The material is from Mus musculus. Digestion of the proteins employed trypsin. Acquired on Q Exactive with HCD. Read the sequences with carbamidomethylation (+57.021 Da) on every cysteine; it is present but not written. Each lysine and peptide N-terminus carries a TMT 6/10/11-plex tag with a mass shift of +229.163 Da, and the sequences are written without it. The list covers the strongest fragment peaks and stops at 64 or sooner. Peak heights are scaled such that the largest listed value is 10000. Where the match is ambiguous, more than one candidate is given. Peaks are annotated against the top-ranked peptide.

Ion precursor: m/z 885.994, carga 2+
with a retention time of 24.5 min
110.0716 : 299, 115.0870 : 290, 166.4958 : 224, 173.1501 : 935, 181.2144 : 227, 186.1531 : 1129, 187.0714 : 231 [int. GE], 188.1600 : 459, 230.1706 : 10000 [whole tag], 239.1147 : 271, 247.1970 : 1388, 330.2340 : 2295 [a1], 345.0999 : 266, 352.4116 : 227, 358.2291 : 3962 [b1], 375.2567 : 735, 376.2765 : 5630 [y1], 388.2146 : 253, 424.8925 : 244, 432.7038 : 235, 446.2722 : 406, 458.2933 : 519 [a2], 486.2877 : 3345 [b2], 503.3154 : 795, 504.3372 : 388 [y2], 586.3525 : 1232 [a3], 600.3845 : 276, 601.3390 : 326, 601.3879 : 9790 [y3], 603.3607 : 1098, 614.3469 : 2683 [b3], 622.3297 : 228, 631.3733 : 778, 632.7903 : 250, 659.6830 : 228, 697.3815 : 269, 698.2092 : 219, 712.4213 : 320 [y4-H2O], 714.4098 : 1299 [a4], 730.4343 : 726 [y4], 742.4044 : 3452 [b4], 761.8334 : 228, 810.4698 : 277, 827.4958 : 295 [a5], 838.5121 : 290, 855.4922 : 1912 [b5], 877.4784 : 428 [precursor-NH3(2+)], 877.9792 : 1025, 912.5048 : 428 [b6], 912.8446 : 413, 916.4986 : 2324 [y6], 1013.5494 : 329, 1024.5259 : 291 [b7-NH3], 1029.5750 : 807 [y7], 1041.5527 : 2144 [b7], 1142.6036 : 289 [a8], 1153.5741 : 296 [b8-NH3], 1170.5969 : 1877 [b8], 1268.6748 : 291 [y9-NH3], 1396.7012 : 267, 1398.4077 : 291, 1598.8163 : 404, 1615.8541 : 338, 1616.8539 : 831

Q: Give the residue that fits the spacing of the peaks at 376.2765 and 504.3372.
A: That is a gap of 128.0607, so it matches glutamine (Q) (residue mass 128.0586).

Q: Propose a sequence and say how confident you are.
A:
1) QQQQLGEEPQK	almost certain

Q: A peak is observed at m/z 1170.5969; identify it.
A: m/z 1170.5969: b8, the first 8 residues (QQQQLGEE), charge 1+.

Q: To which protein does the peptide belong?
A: Semaphorin-3C (Sema3c, Q62181), residues 714 to 724.